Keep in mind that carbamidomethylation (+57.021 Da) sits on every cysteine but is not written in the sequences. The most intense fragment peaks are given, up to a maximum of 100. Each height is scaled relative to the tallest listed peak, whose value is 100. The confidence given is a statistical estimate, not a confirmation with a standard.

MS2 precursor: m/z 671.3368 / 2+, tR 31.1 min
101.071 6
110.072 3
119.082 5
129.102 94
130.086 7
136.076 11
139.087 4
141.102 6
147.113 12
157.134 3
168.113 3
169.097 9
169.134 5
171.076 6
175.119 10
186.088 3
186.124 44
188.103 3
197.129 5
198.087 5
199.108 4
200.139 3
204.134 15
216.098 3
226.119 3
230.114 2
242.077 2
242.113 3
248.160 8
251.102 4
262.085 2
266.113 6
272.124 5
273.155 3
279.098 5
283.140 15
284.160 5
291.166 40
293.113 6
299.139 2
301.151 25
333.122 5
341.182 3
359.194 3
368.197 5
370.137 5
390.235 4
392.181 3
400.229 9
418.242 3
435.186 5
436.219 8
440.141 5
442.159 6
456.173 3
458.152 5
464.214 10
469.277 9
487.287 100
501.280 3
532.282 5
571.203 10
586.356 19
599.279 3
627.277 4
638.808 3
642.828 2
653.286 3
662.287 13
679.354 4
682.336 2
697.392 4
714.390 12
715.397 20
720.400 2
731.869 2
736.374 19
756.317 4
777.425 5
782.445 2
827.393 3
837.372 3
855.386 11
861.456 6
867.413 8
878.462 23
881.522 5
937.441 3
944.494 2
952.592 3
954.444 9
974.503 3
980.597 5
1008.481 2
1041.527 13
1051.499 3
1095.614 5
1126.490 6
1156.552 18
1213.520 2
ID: GKDYYEVPVSGK (confidence 99%)
Chemical formula: C61H92N14O20
Error: -1.6 ppm
Matched intensity: 68%
Bonds covered: 11 of 11
Order not shown by the fragments: none
What each peak is: [(129.102, "y1-H2O"), (130.086, "y1-NH3"), (136.076, "imm Y"), (147.113, "y1"), (168.113, "b2-H2O"), (169.097, "b2-NH3"), (169.134, "int(VP-CO)"), (186.124, "b2"), (197.129, "int(VP)"), (204.134, "y2"), (251.102, "int(DY-CO)"), (273.155, "a3"), (279.098, "int(DY)"), (283.140, "b3-H2O"), (284.160, "int(PVS)"), (291.166, "y3"), (293.113, "int(YE)"), (301.151, "b3"), (341.182, "int(PVSG)"), (390.235, "y4"), (392.181, "int(YEV)"), (436.219, "a4"), (442.159, "int(DYY)"), (464.214, "b4"), (469.277, "y5-H2O"), (487.287, "y5"), (571.203, "int(DYYE)"), (586.356, "y6"), (599.279, "a5"), (627.277, "b5"), (642.828, "y11^2"), (697.392, "y7-H2O"), (715.397, "y7"), (756.317, "b6"), (827.393, "a7"), (837.372, "b7-H2O"), (855.386, "b7"), (878.462, "y8"), (1041.527, "y9"), (1156.552, "y10")]
Probably co-isolated: QSGDSMGFNAATR [z=2] - y1 175.119, b2 216.098, y4 418.242, y5 532.282, y6 679.354, y7 736.374, y8 867.413, y9 954.444, y11 1126.490, y12 1213.520

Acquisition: This one is from Moorella thermoacetica ATCC 39073. Recorded for this sample: strain: ATCC 39073; material: spores; treatment: sporulation at 55 °C; medium: meat liver agar; extract: total spore protein extract. The proteins were cleaved with trypsin. Spectra from Exactive Plus, fragmentation method HCD.